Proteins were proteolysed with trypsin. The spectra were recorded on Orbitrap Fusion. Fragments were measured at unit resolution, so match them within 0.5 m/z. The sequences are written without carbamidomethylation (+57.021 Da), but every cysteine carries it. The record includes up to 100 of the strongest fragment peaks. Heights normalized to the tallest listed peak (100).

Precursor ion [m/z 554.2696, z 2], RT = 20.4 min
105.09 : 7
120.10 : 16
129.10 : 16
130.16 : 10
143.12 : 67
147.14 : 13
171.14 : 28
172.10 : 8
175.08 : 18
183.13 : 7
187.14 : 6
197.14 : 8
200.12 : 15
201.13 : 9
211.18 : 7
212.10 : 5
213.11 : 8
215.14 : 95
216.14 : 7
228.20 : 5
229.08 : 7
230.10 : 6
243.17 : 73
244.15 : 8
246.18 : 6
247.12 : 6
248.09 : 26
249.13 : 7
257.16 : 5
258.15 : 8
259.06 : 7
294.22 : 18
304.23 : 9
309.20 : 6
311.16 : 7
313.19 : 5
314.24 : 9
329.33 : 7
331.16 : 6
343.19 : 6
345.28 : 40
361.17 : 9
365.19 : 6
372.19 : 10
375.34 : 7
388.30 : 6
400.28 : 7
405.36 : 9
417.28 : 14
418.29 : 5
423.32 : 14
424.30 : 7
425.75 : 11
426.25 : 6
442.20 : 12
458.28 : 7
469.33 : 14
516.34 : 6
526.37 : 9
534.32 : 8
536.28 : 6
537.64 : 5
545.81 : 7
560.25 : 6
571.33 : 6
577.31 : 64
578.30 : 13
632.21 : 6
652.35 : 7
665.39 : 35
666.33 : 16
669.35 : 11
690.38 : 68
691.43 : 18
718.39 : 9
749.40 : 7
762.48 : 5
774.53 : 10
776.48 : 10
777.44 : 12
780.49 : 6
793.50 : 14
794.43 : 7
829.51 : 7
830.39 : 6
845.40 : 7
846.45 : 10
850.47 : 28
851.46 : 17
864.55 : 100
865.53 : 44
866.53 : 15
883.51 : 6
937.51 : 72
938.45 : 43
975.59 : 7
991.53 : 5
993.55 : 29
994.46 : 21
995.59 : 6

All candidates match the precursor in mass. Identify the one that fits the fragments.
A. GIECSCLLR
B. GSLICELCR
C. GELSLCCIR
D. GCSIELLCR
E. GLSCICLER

GLSCICLER (E).

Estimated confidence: confident
Explained peaks:
m/z 143.12: a2
m/z 171.14: b2
m/z 175.08: y1
m/z 258.15: b3
m/z 304.23: y2
m/z 417.28: y3
m/z 425.75: y6^2+
m/z 469.33: y7^2+
m/z 560.25: y4-17
m/z 577.31: y4
m/z 578.30: y4 iso1
m/z 690.38: y5
m/z 850.47: y6
m/z 851.46: y6 iso1
m/z 937.51: y7
m/z 938.45: y7 iso1